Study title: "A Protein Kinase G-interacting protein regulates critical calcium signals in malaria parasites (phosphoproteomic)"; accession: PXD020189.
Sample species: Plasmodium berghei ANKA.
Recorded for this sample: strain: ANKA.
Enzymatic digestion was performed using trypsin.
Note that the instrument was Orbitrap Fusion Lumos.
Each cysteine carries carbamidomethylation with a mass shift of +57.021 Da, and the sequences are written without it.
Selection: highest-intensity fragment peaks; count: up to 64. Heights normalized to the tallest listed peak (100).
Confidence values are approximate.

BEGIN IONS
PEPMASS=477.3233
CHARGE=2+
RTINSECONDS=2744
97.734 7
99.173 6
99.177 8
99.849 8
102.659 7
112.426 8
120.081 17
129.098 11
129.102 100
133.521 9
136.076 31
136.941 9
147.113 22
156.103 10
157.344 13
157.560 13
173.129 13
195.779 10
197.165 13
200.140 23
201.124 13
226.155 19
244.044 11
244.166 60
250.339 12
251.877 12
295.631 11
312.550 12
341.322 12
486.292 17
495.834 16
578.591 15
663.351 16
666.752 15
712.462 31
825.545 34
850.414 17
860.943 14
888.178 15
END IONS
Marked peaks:
m/z 147.113: y1 +K
m/z 244.166: y2 +P
m/z 486.292: y4 +LE
m/z 712.462: y6 +LI
m/z 825.545: y7 +I
m/z 129.102: y1-H2O
m/z 226.155: y2-H2O
First choice: KILILEPK
P(correct): 0.99
Close rivals: none
Modified residues: none | Chemical formula: C46H84N10O11 | Monoisotopic mass: 952.6321 Da | Precursor mass error: -0.1 ppm | Explained intensity: 41% | Bond coverage: 5 of 7 | Protein match: Trafficking protein particle complex subunit 8, putative (PBANKA_1104700, A0A509ALM1) | Species: Plasmodium berghei | Neutral mass: 952.632 Da | Stretches of unproven order: L5-E6